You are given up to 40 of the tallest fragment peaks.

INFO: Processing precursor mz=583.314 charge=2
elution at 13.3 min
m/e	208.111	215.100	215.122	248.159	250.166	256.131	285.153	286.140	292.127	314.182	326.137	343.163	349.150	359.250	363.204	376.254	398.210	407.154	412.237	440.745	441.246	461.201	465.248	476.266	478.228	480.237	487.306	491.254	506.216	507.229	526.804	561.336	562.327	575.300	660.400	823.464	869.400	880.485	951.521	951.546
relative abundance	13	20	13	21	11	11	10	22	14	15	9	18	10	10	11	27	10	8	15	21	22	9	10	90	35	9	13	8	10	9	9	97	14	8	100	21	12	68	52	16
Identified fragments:
| m/z | ion |
|---|---|
| 215.100 | b2+ |
| 248.159 | y2+ |
| 285.153 | internal VGQ |
| 286.140 | b3+ |
| 292.127 | internal AGY |
| 314.182 | internal GQK |
| 343.163 | b4+ |
| 376.254 | y3+ |
| 412.237 | y7++ |
| 440.745 | y8++ |
| 441.246 | y8++ isotope |
| 476.266 | y9++ |
| 478.228 | a5+ |
| 506.216 | b5+ |
| 561.336 | y5+ |
| 660.400 | y6+ |
| 823.464 | y7+ |
| 880.485 | y8+ |
| 951.521 | y9+ |
ID: DVAGYVGQKTK
Confidence: 99%
Mods: none
Chemical formula: C51H84N14O17
Calculated monoisotopic mass: 1164.6139 Da
Explained intensity: 75%
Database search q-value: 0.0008
Neutral mass: 1164.613 Da
Cleavage: one end was not made by the enzyme
Stretches of unproven order: D1-V2, G7-Q8, T10-K11

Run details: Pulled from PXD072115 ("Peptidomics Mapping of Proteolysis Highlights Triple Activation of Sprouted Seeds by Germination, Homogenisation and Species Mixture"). Endogenous peptides loaded on EvoTips; EvoSep One 30 samples-per-day method on a C18 Endurance column (15 cm), 44 min gradient; timsTOF Pro positive mode with TIMS and PASEF data-dependent acquisition, m/z 100-1700. Analysis was carried out on timsTOF Pro.